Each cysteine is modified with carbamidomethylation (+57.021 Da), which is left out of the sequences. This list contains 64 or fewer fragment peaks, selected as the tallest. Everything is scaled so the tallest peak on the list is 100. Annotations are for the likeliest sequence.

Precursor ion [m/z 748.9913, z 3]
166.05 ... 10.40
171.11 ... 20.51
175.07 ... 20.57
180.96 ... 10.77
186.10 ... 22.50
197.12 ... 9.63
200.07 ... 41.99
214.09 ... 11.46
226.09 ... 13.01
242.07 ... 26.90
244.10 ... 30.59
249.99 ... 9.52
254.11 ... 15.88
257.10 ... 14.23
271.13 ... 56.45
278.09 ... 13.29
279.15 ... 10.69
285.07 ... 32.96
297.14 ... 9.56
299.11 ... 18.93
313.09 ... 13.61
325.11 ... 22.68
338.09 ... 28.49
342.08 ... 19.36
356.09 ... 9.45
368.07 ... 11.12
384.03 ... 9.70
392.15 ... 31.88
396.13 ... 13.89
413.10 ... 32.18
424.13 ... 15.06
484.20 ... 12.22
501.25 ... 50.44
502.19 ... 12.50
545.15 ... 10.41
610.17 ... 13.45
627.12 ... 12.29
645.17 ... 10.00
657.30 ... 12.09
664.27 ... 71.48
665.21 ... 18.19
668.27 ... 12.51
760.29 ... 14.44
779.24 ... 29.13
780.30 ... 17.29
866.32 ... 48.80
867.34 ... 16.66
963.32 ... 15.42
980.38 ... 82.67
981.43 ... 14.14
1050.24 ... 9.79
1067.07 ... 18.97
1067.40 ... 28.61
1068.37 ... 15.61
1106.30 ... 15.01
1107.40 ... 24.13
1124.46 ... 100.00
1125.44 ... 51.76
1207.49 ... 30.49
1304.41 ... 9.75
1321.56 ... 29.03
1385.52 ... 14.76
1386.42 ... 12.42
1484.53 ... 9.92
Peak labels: 175.07 -> y1 +R, 338.09 -> y2 +Y, 501.25 -> y3 +Y, 664.27 -> y4 +Y, 779.24 -> y5 +D, 866.32 -> y6 +S, 980.38 -> y7 +N, 1067.40 -> y8 +S, 1124.46 -> y9 +G, 1385.52 -> y11 +NM[Oxidation], 271.13 -> b3 +AAQ, 342.08 -> b4 +A, 413.10 -> b5 +A, 963.32 -> y7-17, 1107.40 -> y9-17, 254.11 -> b3-17, 325.11 -> b4-17, 396.13 -> b5-17, 484.20 -> y3-17 or a6, 502.19 -> y3 M+1, 665.21 -> y4 M+1, 780.30 -> y5 M+1, 981.43 -> y7 M+1, 1068.37 -> y8 M+1, 1125.44 -> y9 M+1, 1386.42 -> y11 M+1
Sequence: AAQAAVANYNM[Oxidation]GSNSDYYYR
ID confidence: 0.99
Formula: C96H137N27O34S
Error: -0.9 ppm
Matched intensity: 57%
Precursor neutral mass: 2243.952 Da
Residues the ladder does not order: A1-Q3, V6-Y9, N10-M11

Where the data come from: Enzyme used for proteolysis: trypsin. Fragmentation by HCD. MS2 resolution: low (0.5 m/z tolerance).